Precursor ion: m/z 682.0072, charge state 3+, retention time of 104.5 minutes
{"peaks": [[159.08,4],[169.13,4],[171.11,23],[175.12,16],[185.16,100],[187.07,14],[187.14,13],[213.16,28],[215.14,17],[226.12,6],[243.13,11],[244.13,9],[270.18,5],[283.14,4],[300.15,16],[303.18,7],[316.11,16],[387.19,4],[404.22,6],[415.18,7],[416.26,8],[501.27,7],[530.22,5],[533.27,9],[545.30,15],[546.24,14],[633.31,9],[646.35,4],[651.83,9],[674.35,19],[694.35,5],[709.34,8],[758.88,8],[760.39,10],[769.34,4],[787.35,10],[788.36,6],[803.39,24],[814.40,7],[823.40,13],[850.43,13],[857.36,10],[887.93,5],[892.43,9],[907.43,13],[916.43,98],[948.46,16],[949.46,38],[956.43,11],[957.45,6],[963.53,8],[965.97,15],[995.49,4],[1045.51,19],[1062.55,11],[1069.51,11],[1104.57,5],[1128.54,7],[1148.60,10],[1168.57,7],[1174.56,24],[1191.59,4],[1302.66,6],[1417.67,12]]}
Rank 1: LVGEEVDKEELEEEIQR (confidence 0.99)
Mods: none; Calculated monoisotopic mass: 2043.0008 Da; Matched intensity: 64%; Cleavages seen: 16 of 16; Observed mass: 2043.000 Da; Peptide ends: one end was not made by the enzyme; Residues whose order the peaks leave open: none
Marked peaks: 185.16 is a2, 916.43 is y15²⁺, 213.16 is b2, 1174.56 is y9, 803.39 is y6, 1045.51 is y8, 674.35 is y5, 215.14 is int EL-CO, 175.12 is y1, 316.11 is int GEE, 545.30 is y4, 965.97 is y16²⁺, 187.07 is int GE, 907.43 is y15-H2O²⁺, 823.40 is y13²⁺, 1417.67 is y11, 243.13 is int EL, 651.83 is y10²⁺, 244.13 is int DK, 416.26 is y3, 758.88 is y12²⁺, 709.34 is y11²⁺, 303.18 is y2, 1128.54 is b10, 415.18 is int VGEE, 814.40 is y13-H2O²⁺, 1302.66 is y10, 957.45 is y16-NH3²⁺, 270.18 is b3, 887.93 is y14²⁺, 159.08 is int GE-CO, 387.19 is int KEE

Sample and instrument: The origin of the sample is Aquifex aeolicus. Conditions of this sample: strain: VF5; material: cells; medium: SME mineral medium with thiosulfate under H2/CO2; time: late exponential phase; extract: total protein extract (5% SDS), S-Trap digestion. The enzyme used for digestion was trypsin. The measurements used Q Exactive as the mass spectrometer and HCD for fragmentation.